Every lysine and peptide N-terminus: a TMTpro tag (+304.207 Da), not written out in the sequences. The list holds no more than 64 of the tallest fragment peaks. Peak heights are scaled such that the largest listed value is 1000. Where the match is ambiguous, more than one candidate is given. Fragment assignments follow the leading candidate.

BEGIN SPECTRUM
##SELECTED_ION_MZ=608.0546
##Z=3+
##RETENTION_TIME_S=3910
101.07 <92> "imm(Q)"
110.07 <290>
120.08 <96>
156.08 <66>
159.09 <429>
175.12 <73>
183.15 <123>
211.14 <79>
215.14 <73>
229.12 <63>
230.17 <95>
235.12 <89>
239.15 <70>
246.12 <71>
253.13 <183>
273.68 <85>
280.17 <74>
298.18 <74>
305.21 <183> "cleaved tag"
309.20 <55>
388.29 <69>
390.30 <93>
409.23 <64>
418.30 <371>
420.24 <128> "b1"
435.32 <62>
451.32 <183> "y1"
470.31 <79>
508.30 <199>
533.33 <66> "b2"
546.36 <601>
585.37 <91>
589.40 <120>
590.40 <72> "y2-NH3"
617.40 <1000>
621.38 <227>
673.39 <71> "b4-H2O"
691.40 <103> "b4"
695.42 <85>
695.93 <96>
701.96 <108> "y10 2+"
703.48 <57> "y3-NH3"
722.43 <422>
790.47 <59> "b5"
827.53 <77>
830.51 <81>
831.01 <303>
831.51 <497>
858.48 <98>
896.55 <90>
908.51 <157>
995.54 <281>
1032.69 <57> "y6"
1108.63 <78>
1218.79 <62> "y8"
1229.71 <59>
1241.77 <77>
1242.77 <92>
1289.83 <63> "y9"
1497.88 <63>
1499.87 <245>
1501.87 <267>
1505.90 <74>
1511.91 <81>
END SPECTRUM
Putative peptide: DLASVQALLRK (confidence 90%)
PTMs: only the fixed ones | Error: +4.7 ppm | Cleavages seen: 6 of 10 | Protein match: Spectrin alpha chain, non-erythrocytic 1 (Sptan1, P16546) | Protein positions: 286-296 | Stretches of unproven order: Q6-R10

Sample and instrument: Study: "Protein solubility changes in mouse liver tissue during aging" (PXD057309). In terms of species, the sample is from Mus musculus. Conditions of this sample: run type: fraction series; material: liver; fraction: 15. Enzymatic digestion was performed using trypsin. The instrument was Orbitrap Exploris 480, and the fragmentation method was HCD.